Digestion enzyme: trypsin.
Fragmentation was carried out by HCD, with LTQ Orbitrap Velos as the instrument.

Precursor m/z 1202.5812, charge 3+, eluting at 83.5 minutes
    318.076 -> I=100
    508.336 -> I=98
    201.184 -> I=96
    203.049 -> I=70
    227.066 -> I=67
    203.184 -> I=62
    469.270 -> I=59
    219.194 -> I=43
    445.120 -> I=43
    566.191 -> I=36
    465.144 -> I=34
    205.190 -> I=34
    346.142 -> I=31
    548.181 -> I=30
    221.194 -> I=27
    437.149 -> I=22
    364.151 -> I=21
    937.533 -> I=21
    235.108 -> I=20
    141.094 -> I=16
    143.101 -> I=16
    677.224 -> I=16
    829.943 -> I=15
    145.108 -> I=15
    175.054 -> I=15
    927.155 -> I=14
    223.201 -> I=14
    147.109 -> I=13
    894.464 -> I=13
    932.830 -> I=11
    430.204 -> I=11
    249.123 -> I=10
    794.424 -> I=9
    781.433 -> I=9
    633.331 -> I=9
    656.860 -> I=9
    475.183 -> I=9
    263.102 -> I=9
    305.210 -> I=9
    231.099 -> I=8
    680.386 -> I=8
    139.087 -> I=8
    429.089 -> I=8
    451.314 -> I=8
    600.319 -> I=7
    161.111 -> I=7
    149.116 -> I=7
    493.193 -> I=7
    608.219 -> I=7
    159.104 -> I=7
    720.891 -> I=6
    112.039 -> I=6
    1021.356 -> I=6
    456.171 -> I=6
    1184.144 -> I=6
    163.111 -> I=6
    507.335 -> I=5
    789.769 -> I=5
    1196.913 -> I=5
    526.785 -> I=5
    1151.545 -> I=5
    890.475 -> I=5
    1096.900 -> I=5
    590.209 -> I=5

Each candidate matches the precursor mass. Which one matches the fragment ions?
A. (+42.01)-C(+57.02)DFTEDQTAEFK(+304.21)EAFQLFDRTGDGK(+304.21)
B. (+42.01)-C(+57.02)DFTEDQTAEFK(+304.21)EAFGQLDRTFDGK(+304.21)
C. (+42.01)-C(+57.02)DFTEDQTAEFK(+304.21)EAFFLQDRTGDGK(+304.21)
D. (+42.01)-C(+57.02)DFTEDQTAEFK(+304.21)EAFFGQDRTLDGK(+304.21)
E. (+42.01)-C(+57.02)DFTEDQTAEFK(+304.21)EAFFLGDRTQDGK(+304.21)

Choose A, (+42.01)-C(+57.02)DFTEDQTAEFK(+304.21)EAFQLFDRTGDGK(+304.21). The b and y ions that match come to 18 for A, 11 for B, 16 for C, 11 for D and 11 for E.

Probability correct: 99%
Annotation: 318.076 [b2]; 508.336 [y2]; 203.049 [b1]; 469.270 [y6 2+]; 566.191 [b4]; 465.144 [b3]; 346.142 [DFT-H2O internal]; 548.181 [b4-H2O]; 437.149 [a3]; 364.151 [DFT internal]; 937.533 [y6]; 235.108 [DF-CO internal]; 677.224 [b5-H2O]; 829.943 [y12 2+]; 175.054 [a1]; 894.464 [y13 2+]; 430.204 [DRTG internal]; 249.123 [FT internal]; 794.424 [y11 2+]; 781.433 [y5]; 656.860 [y9 2+]; 263.102 [DF internal]; 305.210 [intact tag]; 231.099 [TE internal]; 680.386 [y4]; 451.314 [y1]; 600.319 [y8 2+]; 493.193 [DFTE internal]; 720.891 [y10 2+]; 1021.356 [b8-H2O]; 1184.144 [y15 2+]; 1196.913 [prec-NH3 3+]; 526.785 [y7 2+]; 1096.900 [y23 3+]